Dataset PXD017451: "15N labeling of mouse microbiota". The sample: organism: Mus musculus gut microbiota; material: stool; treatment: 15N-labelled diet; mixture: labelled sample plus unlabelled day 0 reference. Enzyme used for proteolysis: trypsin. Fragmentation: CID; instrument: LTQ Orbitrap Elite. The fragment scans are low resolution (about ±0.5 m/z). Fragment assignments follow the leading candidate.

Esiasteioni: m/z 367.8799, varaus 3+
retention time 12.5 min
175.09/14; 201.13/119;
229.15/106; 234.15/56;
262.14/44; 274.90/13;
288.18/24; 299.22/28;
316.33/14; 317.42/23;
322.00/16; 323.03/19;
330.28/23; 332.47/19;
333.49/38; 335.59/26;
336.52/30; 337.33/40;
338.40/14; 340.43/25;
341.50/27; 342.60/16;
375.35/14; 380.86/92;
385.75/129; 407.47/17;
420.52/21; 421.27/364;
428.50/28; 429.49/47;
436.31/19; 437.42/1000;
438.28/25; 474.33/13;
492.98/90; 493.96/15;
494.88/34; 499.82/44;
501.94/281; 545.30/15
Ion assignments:
m/z 288.18: y2+ +IR
m/z 337.33: y5++ +KEQ
m/z 380.86: y6++ +S
m/z 437.42: y7++ +L
m/z 501.94: y8++ +E
m/z 229.15: b2+ +VE
m/z 492.98: y8-H2O++
m/z 201.13: a2+
Possible peptides:
  VELSKEQIR (confidence 50%)
  VEISKEQIR (confidence 50%)
These differ only by I and L, which have the same mass.